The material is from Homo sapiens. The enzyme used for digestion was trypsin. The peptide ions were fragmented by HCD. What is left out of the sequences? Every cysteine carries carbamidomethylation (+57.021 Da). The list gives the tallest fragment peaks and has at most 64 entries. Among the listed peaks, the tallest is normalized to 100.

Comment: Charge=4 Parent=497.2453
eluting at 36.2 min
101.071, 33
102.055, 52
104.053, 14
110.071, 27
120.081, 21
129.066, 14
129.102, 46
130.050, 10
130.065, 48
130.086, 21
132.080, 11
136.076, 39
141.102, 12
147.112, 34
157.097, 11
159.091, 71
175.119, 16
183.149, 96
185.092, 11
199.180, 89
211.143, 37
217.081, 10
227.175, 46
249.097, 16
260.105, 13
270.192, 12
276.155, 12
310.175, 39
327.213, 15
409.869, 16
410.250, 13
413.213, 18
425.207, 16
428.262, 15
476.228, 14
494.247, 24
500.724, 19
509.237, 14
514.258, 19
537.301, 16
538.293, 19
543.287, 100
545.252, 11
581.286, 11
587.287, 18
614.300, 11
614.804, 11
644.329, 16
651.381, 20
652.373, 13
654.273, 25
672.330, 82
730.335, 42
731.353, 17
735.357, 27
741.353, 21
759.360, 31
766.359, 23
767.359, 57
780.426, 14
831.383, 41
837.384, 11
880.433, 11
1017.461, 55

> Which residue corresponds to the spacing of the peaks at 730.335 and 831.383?
The step is 101.048; threonine (T) has residue mass 101.048 and matches it.

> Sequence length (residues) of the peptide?
Number of residues: 17.

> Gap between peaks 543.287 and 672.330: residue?
The residue matching the gap of 129.043 is glutamate (E), residue mass 129.043.

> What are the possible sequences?
1) RLGTDESPIWTSETHEK, probability 99%

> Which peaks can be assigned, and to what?
immonium E: 102.055
immonium H: 110.071
y1-18: 129.102
y1-17: 130.086
y1: 147.112
immonium W: 159.091
b2: 270.192
y2: 276.155
b3: 327.213
y10^3: 409.869
b4-18: 410.250
y3: 413.213
b4: 428.262
y8-17^2: 500.724
y8^2: 509.237
y4: 514.258
b5: 543.287
y10^2: 614.300
y10^2 M+1: 614.804
b6: 672.330
y6: 730.335
b7-18: 741.353
b7: 759.360
y7: 831.383
y8: 1017.461